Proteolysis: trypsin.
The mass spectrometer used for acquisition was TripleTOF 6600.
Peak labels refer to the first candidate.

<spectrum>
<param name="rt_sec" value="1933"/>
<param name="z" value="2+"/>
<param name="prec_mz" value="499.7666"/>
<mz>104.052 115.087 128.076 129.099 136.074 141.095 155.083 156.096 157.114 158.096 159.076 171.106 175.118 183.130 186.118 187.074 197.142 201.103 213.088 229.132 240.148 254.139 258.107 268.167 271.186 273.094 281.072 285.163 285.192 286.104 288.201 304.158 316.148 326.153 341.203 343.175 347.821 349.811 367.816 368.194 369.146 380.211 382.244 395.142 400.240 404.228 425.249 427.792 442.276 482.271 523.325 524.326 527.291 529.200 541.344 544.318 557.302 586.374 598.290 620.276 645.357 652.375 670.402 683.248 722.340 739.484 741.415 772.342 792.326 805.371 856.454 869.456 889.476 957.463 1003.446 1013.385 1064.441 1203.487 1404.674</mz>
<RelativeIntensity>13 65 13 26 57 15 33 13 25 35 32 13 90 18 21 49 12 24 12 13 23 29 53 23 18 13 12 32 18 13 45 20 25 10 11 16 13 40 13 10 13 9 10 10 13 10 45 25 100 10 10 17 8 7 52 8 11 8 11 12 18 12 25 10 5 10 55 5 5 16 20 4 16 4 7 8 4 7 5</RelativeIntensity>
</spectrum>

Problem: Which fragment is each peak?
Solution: 175.118: y1+ +R, 288.201: y2+ +L, 442.276: y4+ +PG, 541.344: y5+ +V, 856.454: y8+ +DAE, 258.107: b3+ +AAD, 425.249: y4-NH3+, 652.375: y6-H2O+, 115.087: a2+

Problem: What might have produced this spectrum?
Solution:
1. AADAEVPGLR (99%)

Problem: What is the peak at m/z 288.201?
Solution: The peak at m/z 288.201 belongs to y2+, i.e. the last 2 residues (LR), charge 1+.